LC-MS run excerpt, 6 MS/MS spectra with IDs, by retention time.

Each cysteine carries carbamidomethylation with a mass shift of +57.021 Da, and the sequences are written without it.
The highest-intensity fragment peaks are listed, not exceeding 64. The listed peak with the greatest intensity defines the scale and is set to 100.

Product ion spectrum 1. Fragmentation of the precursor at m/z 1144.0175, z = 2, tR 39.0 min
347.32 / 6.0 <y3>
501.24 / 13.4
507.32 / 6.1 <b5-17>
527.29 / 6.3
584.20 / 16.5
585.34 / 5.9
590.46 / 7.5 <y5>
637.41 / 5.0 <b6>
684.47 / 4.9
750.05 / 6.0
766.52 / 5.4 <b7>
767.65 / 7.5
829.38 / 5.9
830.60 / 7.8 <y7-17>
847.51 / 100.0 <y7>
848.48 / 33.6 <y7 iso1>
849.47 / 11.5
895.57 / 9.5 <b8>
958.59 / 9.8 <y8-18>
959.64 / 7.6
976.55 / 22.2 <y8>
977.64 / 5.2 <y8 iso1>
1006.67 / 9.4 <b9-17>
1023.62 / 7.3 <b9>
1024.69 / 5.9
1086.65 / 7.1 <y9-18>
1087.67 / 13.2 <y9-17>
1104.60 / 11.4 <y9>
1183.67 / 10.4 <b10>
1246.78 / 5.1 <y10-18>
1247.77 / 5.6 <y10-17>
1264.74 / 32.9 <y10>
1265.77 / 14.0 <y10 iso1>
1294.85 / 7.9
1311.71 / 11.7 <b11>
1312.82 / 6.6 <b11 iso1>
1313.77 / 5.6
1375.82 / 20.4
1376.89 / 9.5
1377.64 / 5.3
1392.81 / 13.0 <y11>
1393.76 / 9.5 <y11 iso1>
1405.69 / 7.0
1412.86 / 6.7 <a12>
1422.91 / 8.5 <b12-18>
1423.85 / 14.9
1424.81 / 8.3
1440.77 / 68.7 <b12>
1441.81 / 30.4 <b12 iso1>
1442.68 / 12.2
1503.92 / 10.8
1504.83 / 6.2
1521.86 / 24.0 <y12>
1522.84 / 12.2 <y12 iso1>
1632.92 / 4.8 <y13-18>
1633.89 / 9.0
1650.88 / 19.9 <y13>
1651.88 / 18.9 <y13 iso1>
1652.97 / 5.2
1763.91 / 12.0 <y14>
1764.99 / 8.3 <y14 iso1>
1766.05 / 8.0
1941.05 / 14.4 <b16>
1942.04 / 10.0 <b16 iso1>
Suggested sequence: (pyro)-QKVGQLEEQCQEPCQDTVK
Confidence: 99%
PTMs: cyclisation to pyroglutamate on the N-terminus
Calculated monoisotopic mass: 2286.0256 Da
Precursor mass error: -2.3 ppm
Explained intensity: 73%
Backbone bonds with an ion: 10 of 18

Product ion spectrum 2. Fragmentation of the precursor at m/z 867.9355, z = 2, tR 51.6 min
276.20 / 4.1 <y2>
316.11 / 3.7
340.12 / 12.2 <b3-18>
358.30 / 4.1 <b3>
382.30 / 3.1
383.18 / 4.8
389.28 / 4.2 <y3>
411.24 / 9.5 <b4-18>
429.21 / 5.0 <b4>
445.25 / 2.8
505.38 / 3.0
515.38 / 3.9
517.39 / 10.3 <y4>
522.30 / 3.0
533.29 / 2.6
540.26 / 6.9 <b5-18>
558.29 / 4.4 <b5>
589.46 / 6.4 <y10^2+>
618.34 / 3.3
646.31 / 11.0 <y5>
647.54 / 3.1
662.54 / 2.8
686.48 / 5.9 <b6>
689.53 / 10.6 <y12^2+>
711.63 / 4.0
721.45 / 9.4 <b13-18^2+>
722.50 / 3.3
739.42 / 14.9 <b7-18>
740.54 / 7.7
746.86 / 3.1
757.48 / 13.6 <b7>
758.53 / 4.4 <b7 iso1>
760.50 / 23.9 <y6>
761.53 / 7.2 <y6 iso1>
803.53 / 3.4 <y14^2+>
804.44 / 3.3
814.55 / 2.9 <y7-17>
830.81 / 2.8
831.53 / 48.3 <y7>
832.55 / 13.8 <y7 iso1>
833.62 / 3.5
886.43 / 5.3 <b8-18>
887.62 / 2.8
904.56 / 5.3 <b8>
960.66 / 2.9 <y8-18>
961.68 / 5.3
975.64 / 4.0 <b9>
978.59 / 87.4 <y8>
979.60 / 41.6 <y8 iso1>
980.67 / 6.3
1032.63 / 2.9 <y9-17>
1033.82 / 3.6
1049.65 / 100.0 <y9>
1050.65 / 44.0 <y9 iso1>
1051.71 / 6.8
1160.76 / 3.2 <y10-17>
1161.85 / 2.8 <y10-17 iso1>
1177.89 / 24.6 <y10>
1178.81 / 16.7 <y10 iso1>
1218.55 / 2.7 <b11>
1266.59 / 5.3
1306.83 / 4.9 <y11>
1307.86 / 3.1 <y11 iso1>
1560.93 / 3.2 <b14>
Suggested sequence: ELDAEKAFANEQLTR
Confidence: 99%
PTMs: none
Calculated monoisotopic mass: 1733.8584 Da
Precursor mass error: -1.1 ppm
Explained intensity: 86%
Backbone bonds with an ion: 13 of 14

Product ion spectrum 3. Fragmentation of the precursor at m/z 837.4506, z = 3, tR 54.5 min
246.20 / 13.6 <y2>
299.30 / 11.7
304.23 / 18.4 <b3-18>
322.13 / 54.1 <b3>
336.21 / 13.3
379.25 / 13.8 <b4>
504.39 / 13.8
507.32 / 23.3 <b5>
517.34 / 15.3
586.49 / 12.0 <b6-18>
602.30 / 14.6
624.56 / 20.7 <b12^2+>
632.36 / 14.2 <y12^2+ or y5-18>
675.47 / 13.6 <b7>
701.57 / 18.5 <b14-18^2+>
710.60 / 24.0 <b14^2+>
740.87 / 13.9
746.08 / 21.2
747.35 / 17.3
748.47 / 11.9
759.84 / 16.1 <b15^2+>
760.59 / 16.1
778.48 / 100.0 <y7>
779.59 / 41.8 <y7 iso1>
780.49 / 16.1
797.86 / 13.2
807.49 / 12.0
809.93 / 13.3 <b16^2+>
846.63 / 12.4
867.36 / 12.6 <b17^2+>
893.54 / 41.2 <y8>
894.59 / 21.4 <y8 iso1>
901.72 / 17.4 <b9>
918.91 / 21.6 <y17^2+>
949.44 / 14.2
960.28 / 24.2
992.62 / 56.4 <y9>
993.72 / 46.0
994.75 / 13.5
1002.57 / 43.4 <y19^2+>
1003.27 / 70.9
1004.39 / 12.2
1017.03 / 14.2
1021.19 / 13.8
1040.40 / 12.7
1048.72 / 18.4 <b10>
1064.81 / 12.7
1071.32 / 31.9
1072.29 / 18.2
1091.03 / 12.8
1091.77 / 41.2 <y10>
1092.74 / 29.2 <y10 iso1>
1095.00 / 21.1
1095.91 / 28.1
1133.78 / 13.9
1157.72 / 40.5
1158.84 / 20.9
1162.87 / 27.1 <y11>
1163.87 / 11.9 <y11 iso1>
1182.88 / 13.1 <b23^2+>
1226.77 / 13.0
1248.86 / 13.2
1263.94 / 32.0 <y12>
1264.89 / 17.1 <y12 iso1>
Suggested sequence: AHLGKPAPEFQATAVVDGAFKEVK
Confidence: 99%
PTMs: none
Calculated monoisotopic mass: 2509.3329 Da
Precursor mass error: -1.2 ppm
Explained intensity: 55%
Backbone bonds with an ion: 14 of 23

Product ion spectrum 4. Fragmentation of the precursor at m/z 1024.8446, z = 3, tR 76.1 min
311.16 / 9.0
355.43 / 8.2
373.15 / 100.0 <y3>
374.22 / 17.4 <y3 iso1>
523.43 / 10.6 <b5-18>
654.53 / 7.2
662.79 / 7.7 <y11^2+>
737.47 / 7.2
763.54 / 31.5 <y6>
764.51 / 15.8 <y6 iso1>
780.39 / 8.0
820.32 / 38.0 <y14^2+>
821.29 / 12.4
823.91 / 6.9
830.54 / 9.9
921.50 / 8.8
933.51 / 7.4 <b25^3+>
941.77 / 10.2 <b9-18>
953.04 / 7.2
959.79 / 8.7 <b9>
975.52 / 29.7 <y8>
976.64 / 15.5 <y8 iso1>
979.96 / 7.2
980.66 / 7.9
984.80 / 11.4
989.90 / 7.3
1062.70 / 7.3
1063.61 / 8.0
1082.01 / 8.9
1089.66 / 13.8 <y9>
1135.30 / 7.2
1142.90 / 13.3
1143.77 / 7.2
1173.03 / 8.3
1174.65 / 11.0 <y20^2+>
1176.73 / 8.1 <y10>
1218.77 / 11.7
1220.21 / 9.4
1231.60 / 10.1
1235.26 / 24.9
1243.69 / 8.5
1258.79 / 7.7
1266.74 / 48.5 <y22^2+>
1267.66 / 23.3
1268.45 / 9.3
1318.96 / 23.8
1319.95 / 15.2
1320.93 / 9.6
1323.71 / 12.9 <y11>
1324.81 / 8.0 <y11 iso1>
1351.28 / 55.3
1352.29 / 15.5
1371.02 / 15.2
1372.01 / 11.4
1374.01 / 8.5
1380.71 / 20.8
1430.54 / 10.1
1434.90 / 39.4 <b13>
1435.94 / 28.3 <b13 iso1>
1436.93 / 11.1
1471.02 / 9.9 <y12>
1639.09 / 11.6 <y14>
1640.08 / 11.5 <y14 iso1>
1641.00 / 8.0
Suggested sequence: TLVQVAIYAM(ox)GRDPAFFSNPDKFDPTR
Confidence: 90%
PTMs: oxidation on M10
Calculated monoisotopic mass: 3071.5175 Da
Precursor mass error: -1.8 ppm
Explained intensity: 50%
Backbone bonds with an ion: 12 of 26

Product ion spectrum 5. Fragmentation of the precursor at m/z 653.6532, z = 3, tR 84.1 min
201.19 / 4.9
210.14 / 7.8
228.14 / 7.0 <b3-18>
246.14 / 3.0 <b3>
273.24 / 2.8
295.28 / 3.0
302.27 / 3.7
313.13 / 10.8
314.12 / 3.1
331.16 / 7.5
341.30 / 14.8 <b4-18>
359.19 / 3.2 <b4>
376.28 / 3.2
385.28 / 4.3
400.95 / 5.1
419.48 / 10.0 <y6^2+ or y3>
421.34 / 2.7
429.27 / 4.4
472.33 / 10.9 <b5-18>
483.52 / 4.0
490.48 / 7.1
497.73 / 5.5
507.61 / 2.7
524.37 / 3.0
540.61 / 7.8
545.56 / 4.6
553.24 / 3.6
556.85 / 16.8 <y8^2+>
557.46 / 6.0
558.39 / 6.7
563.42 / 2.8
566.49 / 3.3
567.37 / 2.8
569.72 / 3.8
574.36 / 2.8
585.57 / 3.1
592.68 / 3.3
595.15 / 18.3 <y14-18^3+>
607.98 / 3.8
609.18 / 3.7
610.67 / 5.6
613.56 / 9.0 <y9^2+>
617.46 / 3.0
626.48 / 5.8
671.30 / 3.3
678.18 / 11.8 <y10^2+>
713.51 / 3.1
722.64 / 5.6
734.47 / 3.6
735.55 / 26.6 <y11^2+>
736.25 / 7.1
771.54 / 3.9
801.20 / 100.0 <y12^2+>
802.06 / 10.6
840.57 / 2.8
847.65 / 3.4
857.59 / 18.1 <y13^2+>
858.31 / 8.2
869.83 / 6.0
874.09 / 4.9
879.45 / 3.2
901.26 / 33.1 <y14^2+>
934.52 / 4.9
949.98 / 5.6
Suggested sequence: ASSIMDELFQDRFFPR
Confidence: 99%
PTMs: none
Calculated monoisotopic mass: 1957.9356 Da
Precursor mass error: +1.1 ppm
Explained intensity: 55%
Backbone bonds with an ion: 7 of 15

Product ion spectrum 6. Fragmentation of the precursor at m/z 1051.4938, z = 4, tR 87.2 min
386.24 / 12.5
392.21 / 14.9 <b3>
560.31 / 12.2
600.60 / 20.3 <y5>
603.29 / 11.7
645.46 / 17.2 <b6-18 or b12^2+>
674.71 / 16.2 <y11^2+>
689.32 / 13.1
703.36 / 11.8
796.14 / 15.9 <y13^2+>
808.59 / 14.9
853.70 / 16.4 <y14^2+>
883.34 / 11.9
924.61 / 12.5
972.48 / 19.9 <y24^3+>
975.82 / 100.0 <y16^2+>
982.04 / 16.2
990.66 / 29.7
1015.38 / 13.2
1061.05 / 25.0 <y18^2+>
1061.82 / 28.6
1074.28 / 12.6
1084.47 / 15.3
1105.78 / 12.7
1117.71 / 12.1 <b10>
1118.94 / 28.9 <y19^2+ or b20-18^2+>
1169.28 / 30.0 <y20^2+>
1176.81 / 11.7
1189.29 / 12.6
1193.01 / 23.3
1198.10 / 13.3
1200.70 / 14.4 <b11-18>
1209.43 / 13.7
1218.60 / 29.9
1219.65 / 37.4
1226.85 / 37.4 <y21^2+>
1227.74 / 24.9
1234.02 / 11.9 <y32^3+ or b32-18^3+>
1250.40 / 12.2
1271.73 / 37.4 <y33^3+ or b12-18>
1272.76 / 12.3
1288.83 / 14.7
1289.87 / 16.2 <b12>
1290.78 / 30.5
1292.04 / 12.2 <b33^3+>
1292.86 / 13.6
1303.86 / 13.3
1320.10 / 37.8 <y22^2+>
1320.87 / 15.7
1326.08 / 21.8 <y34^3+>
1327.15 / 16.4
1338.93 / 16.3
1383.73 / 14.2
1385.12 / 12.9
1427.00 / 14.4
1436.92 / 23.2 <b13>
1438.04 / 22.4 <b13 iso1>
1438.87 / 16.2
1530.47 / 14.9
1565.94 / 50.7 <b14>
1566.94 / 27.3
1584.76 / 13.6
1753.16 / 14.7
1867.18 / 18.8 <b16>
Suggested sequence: DLYLASVFHATAFEWDTDGNPFDQDIYGREELRSPK
Confidence: 99%
PTMs: none
Calculated monoisotopic mass: 4201.9658 Da
Precursor mass error: -4.7 ppm
Explained intensity: 48%
Backbone bonds with an ion: 15 of 35

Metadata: This one is from Ovis aries. Experimental condition: strain: Ile-de-France; material: granulosa cells from preovulatory follicles; fraction: gel band 3. Protease for the digest: trypsin. The mass spectrometer used for acquisition was LTQ Orbitrap Velos. Expect fragment mass errors of up to 0.5 m/z.